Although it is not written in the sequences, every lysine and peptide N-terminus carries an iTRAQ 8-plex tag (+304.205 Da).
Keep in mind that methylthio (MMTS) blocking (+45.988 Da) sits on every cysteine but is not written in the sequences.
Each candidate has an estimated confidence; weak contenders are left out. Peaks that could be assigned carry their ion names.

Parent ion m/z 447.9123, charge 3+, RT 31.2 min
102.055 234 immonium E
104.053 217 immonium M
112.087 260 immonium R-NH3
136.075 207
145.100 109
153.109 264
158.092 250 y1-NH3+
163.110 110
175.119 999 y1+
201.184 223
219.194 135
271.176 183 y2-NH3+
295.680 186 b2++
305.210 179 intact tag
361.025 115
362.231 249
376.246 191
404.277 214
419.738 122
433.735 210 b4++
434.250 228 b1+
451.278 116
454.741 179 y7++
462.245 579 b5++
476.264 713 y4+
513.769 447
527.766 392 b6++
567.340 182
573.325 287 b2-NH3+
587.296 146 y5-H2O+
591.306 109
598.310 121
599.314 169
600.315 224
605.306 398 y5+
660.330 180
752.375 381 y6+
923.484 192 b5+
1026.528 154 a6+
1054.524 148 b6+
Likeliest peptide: ERFEGMIR [confident]
PTMs: only the fixed ones | Calculated mass: 1340.7178 Da | Explained intensity: 65% | Bonds covered: 7 of 7 | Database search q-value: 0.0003 | Order not shown by the fragments: none

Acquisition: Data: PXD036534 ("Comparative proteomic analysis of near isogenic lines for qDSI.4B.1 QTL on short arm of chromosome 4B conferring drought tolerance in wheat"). Source species: Triticum aestivum. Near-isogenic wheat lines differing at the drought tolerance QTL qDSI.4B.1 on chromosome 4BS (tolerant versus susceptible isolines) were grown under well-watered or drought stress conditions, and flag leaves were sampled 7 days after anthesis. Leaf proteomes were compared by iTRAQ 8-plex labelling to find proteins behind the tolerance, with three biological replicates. Experimental condition: strain: near-isogenic line pair qDSI.4B.1-8; material: flag leaf; time: 7 days after anthesis; fraction: 8. The protease here was trypsin. The instrument was Q Exactive HF.